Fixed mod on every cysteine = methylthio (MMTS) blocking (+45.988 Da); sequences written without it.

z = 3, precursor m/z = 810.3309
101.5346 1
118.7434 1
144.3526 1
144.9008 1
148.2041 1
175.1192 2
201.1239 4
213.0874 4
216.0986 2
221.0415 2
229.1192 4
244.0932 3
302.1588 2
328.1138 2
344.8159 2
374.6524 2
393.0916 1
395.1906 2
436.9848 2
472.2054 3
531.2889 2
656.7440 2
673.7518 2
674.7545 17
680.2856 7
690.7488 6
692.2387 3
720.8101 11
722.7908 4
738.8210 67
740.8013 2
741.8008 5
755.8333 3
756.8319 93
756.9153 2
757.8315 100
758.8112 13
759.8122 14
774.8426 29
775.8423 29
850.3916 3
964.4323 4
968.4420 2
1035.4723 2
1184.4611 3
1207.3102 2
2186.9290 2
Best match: DINECALDPDICANGICENLR
Certainty: fairly high, 90%
Modified residues: only the fixed ones
Elemental formula: C95H157N27O35S6
Theoretical neutral mass: 2427.9660 Da
Explained intensity: 7%
Bond coverage: 10 of 20
From protein: Fibrillin-2 (Fbn2, Q61555)
Location: 761-781
Protein's organism: Mus musculus
Fragment assignments:
* 680.2856 = y(5)
* 201.1239 = a(2)
* 964.4323 = y(8)
* 229.1192 = b(2)
* 692.2387 = b(6)
* 850.3916 = y(7)
* 472.2054 = b(4)
* 1184.4611 = y(10)
* 175.1192 = y(1)
* 531.2889 = y(4)
* 1035.4723 = y(9)

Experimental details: Organism of origin: Mus musculus. Proteins were subjected to digestion with trypsin. The data come from Q Exactive HF-X.